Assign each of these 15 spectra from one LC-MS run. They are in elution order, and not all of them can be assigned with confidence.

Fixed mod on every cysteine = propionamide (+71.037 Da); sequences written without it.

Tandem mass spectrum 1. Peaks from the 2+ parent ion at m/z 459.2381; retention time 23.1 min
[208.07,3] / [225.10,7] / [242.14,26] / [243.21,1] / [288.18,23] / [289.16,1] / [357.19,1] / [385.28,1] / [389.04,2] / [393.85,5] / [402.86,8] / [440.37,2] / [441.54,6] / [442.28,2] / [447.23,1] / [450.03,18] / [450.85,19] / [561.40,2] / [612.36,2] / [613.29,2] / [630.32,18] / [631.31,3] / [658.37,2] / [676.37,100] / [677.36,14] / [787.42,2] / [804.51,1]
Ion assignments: b2-NH3+ (225.10), b2+ (242.14), y2+ (288.18), b3+ (357.19), y3-H2O+ (385.28), y7-H2O++ (393.85), y7++ (402.86), prec-H2O++ (450.03), y5+ (561.40), b6-H2O+ (612.36), b6+ (630.32), b6+ isotope (631.31), y6-H2O+ (658.37), y6+ (676.37), y6+ isotope (677.36), y7-NH3+ (787.42)
Interpretation: LQN[Deamidated]GTDIR
Confidence: near certain

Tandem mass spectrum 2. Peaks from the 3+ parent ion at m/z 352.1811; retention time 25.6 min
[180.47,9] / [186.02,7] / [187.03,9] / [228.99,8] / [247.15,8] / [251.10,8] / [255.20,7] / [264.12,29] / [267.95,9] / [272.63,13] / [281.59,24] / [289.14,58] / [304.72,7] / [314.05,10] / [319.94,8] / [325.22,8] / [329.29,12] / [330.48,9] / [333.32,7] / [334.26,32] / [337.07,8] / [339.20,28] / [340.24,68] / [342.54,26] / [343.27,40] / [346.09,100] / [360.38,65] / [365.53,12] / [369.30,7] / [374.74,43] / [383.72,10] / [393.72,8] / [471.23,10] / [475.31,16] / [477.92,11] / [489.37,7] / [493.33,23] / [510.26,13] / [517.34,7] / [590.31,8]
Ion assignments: b4++ (247.15), b2+ (251.10), y5++ (281.59), y2+ (289.14), b5++ (304.72), y3+ (360.38), b7-H2O++ (374.74), b7++ (383.72), y7-H2O++ (393.72), y8++ (471.23), b4-H2O+ (475.31), b4+ (493.33), b5-H2O+ (590.31)
Interpretation: LHIEN[Deamidated]SANR
Confidence: very likely

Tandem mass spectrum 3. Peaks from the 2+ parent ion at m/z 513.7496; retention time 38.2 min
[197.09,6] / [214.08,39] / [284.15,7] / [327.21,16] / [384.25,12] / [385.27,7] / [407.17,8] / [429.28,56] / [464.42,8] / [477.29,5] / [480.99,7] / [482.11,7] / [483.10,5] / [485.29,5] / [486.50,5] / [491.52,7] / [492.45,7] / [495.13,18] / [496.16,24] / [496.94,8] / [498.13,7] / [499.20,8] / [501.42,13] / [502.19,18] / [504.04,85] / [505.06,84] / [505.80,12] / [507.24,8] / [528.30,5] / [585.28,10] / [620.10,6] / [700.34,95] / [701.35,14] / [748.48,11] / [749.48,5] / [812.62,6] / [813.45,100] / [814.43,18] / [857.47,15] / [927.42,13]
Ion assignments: b2-NH3+ (197.09), b2+ (214.08), y5-H2O++ (284.15), b3+ (327.21), y7++ (407.17), y8++ (464.42), b5+ (499.20), y4+ (528.30), y5+ (585.28), y6+ (700.34), y6+ isotope (701.35), y7+ (813.45), y7+ isotope (814.43), y8+ (927.42)
Interpretation: VNIN[Deamidated]GSYMK
Confidence: near certain

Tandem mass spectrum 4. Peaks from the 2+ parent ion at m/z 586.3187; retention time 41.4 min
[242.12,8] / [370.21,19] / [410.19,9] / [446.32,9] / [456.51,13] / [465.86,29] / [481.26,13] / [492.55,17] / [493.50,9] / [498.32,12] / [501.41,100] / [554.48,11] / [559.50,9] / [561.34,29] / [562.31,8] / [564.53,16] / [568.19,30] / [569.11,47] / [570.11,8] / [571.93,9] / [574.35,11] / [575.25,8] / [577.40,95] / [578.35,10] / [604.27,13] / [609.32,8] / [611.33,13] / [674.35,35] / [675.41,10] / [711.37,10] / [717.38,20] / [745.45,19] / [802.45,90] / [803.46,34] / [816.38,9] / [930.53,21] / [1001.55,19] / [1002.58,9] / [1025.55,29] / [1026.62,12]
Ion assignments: b3+ (242.12), b4+ (370.21), b5-NH3+ (410.19), y4+ (446.32), y9++ (465.86), b6-NH3+ (481.26), b6+ (498.32), y10++ (501.41), y5+ (561.34), y5+ isotope (562.31), prec-H2O++ (577.40), b7+ (611.33), y6+ (674.35), y6+ isotope (675.41), y7+ (745.45), y8+ (802.45), y8+ isotope (803.46), y9+ (930.53), y10+ (1001.55), y10+ isotope (1002.58), b11+ (1025.55), b11+ isotope (1026.62)
Interpretation: GIAQGALDEAVK
Confidence: near certain

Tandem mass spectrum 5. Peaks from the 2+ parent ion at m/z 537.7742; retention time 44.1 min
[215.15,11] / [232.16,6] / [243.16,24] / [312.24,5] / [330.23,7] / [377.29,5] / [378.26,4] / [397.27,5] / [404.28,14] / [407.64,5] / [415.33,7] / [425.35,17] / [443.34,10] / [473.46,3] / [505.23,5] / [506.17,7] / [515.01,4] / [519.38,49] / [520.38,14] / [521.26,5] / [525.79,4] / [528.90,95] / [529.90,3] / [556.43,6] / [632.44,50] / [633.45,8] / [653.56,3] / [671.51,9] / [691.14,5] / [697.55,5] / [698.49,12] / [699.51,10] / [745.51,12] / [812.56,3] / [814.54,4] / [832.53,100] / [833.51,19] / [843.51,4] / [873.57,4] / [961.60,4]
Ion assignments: a2+ or y2-NH3+ (215.15), y2+ (232.16), b2+ (243.16), b3-H2O+ (312.24), y4+ (404.28), a4+ (415.33), b4-H2O+ (425.35), b4+ (443.34), y5+ (519.38), y5+ isotope (520.38), prec-H2O++ (528.90), b5+ (556.43), y6+ (632.44), y6+ isotope (633.45), b6-H2O+ (653.56), b6+ (671.51), y7+ (745.51), y8-H2O+ (814.54), y8+ (832.53), y8+ isotope (833.51), b8+ (843.51), y9+ (961.60)
Interpretation: IESILDGN[Deamidated]GR
Confidence: near certain

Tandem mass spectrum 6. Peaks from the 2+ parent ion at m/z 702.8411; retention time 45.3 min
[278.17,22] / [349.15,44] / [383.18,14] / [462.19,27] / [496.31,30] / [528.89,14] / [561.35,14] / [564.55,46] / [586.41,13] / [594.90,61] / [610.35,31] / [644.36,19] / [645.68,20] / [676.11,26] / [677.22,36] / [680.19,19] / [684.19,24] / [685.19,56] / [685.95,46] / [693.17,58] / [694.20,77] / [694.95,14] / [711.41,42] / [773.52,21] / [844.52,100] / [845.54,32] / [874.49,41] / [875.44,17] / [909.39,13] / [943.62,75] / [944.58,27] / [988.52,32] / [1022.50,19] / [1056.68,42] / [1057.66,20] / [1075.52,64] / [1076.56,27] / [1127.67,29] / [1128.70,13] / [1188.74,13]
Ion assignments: y3+ (383.18), y4+ (496.31), y10++ (594.90), y5+ (610.35), b11++ (644.36), prec-H2O++ (694.20), y6+ (711.41), y7+ (874.49), y7+ isotope (875.44), b8+ (909.39), y8+ (988.52), b9+ (1022.50), y9+ (1075.52), y9+ isotope (1076.56), y10+ (1188.74)
Interpretation: SEISNYTNIQHV
Confidence: near certain

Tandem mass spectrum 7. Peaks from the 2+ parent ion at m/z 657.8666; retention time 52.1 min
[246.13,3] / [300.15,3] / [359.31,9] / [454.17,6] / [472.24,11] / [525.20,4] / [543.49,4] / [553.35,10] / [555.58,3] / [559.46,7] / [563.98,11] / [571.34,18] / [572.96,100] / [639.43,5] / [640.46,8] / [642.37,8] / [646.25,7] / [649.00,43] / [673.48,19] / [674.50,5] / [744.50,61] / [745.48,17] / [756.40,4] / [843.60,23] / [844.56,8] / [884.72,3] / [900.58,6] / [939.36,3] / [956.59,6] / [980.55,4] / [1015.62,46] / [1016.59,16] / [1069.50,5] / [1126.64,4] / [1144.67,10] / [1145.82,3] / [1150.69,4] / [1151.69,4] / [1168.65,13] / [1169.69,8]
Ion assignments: y2+ (246.13), b3+ (300.15), y3+ (359.31), b5-H2O+ (454.17), b5+ (472.24), b6-H2O+ (553.35), y5+ (559.46), y11-H2O++ (563.98), b6+ (571.34), y11++ (572.96), b7+ (642.37), prec-H2O++ (649.00), y6+ (673.48), y6+ isotope (674.50), y7+ (744.50), y7+ isotope (745.48), b8+ (756.40), y8+ (843.60), y8+ isotope (844.56), y9+ (900.58), b10+ (956.59), y10+ (1015.62), y10+ isotope (1016.59), b11+ (1069.50), y11-H2O+ (1126.64), y11+ (1144.67), y11+ isotope (1145.82), b12-H2O+ (1150.69), b12+ (1168.65), b12+ isotope (1169.69)
Interpretation: GIEN[Deamidated]GVANSILVK
Confidence: near certain

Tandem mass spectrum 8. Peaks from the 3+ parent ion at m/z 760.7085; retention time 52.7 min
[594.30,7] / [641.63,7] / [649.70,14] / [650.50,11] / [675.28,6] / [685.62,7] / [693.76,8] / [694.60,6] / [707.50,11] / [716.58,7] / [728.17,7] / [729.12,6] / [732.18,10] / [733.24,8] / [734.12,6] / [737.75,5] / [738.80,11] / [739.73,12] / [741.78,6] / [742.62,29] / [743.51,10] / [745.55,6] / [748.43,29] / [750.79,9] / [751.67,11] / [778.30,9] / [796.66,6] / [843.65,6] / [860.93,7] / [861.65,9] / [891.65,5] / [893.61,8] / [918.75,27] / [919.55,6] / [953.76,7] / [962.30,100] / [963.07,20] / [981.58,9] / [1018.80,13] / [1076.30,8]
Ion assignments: y5+ (594.30), y12++ (675.28), y6+ (707.50), y13++ (732.18), b14++ (751.67), y7+ (778.30), y14++ (796.66), b16++ (843.65), y15++ (860.93), y8+ (891.65), y16++ (918.75), y17++ (962.30), y18++ (1018.80), y19++ (1076.30)
Interpretation: AGDISDEELENSKLALVNSM[Oxidation]K at M+1
Confidence: near certain

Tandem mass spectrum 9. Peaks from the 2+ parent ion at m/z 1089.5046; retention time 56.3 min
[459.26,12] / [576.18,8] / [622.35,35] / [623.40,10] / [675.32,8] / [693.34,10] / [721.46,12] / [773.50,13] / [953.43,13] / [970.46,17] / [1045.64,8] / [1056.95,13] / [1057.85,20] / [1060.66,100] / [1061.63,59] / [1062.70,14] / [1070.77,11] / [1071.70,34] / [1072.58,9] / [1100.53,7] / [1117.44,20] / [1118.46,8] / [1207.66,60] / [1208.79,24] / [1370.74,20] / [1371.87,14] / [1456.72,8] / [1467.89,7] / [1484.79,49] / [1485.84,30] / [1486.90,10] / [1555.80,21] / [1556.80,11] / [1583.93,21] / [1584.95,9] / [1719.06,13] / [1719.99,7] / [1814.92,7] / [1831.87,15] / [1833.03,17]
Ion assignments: y4+ (459.26), b5-H2O+ (576.18), y5+ (622.35), y5+ isotope (623.40), b6-H2O+ (675.32), b6+ (693.34), y6+ (721.46), b8-NH3+ (953.43), b8+ (970.46), y17++ (1045.64), y9+ (1060.66), y9+ isotope (1061.63), b9-NH3+ (1100.53), b9+ (1117.44), b9+ isotope (1118.46), y10+ (1207.66), y10+ isotope (1208.79), y11+ (1370.74), y11+ isotope (1371.87), b12+ (1456.72), y12-NH3+ (1467.89), y12+ (1484.79), y12+ isotope (1485.84), b13+ (1555.80), b13+ isotope (1556.80), y13+ (1583.93), y13+ isotope (1584.95), b15-NH3+ (1814.92), b15+ (1831.87), b15+ isotope (1833.03)
Interpretation: SYEDVVNYM[Oxidation]PNQVYIGNR at M+1
Confidence: near certain

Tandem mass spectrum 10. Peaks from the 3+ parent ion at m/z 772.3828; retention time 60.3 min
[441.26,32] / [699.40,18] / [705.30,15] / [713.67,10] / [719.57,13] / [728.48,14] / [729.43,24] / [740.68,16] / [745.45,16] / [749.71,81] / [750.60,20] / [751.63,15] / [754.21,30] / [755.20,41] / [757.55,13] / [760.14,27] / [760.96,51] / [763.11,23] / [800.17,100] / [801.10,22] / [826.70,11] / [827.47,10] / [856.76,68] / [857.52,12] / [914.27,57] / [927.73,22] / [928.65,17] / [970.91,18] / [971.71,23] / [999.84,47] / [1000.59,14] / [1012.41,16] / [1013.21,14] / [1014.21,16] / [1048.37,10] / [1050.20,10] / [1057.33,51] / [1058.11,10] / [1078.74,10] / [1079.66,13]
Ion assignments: y20+++ (705.30), y14++ (749.71), y15++ (800.17), y16++ (856.76), y17++ (914.27), y18++ (970.91), y19++ (999.84), y20++ (1057.33)
Interpretation: DSN[Deamidated]GNDLTPELIGNINTDKVGK
Confidence: likely
Also possible: DSNGN[Deamidated]DLTPELIGNINTDKVGK (long shot)
The site of the modification is ambiguous.

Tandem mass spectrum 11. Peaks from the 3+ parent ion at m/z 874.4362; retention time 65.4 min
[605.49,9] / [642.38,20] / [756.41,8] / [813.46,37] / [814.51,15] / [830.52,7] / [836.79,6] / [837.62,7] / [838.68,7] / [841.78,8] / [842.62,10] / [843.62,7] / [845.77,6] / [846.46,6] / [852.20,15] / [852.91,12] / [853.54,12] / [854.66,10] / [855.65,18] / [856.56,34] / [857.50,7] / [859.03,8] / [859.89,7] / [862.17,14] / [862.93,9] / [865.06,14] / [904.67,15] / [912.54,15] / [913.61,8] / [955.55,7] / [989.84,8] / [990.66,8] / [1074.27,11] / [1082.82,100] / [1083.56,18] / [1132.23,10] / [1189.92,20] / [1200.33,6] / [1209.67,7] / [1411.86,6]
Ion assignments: y13++ (605.49), y7+ (642.38), y8+ (756.41), y9+ (813.46), y9+ isotope (814.51), b16++ (904.67), y10+ (912.54), y10+ isotope (913.61), b18++ (989.84), y21++ (1082.82), y22++ (1132.23), y23++ (1189.92), b23-H2O++ (1200.33), y13+ (1209.67), b12+ (1411.86)
Interpretation: ELDVPLSFHEEDPSLVGNPGVNAGK at M+1
Confidence: very likely

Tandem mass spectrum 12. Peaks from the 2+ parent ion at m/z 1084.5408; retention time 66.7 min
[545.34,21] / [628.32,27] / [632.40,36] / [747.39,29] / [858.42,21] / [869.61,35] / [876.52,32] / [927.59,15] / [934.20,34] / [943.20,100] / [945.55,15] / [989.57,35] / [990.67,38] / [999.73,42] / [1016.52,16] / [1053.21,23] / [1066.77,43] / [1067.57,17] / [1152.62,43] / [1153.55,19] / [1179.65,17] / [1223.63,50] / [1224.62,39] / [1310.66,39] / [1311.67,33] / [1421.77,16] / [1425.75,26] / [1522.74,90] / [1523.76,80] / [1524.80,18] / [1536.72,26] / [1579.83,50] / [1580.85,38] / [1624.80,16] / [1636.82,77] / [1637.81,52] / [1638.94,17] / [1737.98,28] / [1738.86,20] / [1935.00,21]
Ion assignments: y5+ (545.34), b7-H2O+ (628.32), y6+ (632.40), y7+ (747.39), b9+ or y8-H2O+ (858.42), y17++ (869.61), y8+ (876.52), b10-H2O+ (927.59), y18++ (943.20), b10+ (945.55), y9+ (989.57), y19++ (999.73), b11+ (1016.52), y10+ (1152.62), y10+ isotope (1153.55), b12+ (1179.65), y11+ (1223.63), y11+ isotope (1224.62), y12+ (1310.66), y12+ isotope (1311.67), b14+ (1421.77), y13+ (1425.75), y14+ (1522.74), y14+ isotope (1523.76), b15+ (1536.72), y15+ (1579.83), y15+ isotope (1580.85), y16+ (1636.82), y16+ isotope (1637.81), y17+ (1737.98), y17+ isotope (1738.86), b19+ (1935.00)
Interpretation: GIIFTGGPN[Deamidated]SAYLEDSPTISK
Confidence: very likely

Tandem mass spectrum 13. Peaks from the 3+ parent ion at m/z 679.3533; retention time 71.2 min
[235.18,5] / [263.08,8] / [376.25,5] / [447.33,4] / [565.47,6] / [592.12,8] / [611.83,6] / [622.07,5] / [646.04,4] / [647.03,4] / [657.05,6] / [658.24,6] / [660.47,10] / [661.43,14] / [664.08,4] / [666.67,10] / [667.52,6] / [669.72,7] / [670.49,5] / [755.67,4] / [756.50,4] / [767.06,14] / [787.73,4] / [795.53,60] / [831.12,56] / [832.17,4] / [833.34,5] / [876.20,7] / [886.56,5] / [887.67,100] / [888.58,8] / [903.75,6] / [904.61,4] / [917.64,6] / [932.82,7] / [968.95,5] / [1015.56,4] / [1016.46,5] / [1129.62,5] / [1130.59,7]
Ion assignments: a2+ (235.18), b2+ (263.08), b3+ (376.25), b4+ (447.33), b7+ (660.47), b8-H2O+ (756.50), y14++ or b15++ (767.06), y15++ (795.53), y16++ (831.12), y17++ (887.67), y18++ (968.95)
Interpretation: VYLAGGVNSISKDVEN[Deamidated]ELK
Confidence: toss-up
Also possible: VYLAGGVN[Deamidated]SISKDVENELK (long shot)
The site of the modification is ambiguous.

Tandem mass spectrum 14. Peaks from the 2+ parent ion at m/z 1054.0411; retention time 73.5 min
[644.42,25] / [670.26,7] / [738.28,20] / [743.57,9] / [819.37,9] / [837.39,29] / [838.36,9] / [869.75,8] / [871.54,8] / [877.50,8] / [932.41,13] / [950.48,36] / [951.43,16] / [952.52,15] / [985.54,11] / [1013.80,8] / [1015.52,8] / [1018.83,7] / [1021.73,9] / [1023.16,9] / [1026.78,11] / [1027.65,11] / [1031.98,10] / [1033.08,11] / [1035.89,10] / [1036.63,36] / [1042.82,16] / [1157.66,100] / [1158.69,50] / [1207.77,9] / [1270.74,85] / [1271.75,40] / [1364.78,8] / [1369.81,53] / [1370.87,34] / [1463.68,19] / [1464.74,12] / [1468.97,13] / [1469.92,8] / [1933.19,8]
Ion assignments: y6+ (644.42), b7+ (738.28), y7+ (743.57), b8-H2O+ (819.37), b8+ (837.39), b8+ isotope (838.36), y8+ (871.54), b9-H2O+ (932.41), b9+ (950.48), b9+ isotope (951.43), y9+ (985.54), y10+ (1042.82), y11+ (1157.66), y11+ isotope (1158.69), y12+ (1270.74), y12+ isotope (1271.75), b13+ (1364.78), y13+ (1369.81), y13+ isotope (1370.87), b14+ (1463.68), b14+ isotope (1464.74), y14+ (1468.97), y14+ isotope (1469.92)
Interpretation: DSSGEYVVLN[Deamidated]GNQVGSLLVR
Confidence: near certain

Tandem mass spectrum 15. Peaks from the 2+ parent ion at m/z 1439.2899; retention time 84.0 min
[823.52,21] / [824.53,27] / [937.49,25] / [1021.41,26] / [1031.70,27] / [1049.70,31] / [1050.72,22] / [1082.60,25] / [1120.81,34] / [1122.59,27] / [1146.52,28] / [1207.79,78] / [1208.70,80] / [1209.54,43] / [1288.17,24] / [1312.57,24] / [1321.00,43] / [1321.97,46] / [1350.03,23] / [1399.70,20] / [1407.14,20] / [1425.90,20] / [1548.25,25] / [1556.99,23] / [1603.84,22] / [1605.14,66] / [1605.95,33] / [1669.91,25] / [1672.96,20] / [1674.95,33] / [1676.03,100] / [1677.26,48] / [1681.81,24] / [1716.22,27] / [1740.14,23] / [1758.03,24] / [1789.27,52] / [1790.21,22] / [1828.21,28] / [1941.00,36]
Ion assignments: y7+ (823.52), y9-H2O+ or y19-H2O++ (1031.70), y9+ (1049.70), y9+ isotope (1050.72), y10+ (1120.81), y11+ (1207.79), b12-H2O+ (1312.57), y12+ (1321.00), b13-H2O+ (1425.90), b14+ (1556.99), y15+ (1603.84), b15+ (1669.91), y16+ (1674.95), b17+ (1828.21), b18+ (1941.00)
Interpretation: ENN[Deamidated]VEIPYEIAGLLLSAILSDTLLFK at M+1
Confidence: toss-up
Also possible: EN[Deamidated]NVEIPYEIAGLLLSAILSDTLLFK at M+1 (toss-up)

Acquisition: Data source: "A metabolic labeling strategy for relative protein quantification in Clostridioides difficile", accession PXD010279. Organism: Clostridioides difficile 630. The study establishes 15N metabolic labeling for relative protein quantification in Clostridioides difficile 630Δerm. Cytosolic proteomes of cells grown in complex medium (BHI) and two minimal media (CDMM, CDCM), harvested in late exponential and early stationary phase in biological triplicates, were spiked with a 15N-labelled heavy standard and compared with label-free quantification (NSAF, LFQ). Conditions of this sample: strain: 630Δerm; material: cells; extract: cytosolic protein fraction; medium: brain heart infusion (BHI) complex medium; time: late exponential phase; internal standard: 15N-labelled cells grown on 15N-CDCM. Cleavage enzyme: trypsin. Precursors were fragmented using CID; instrument: LTQ Orbitrap Velos. Fragments were measured at unit resolution, so match them within 0.5 m/z.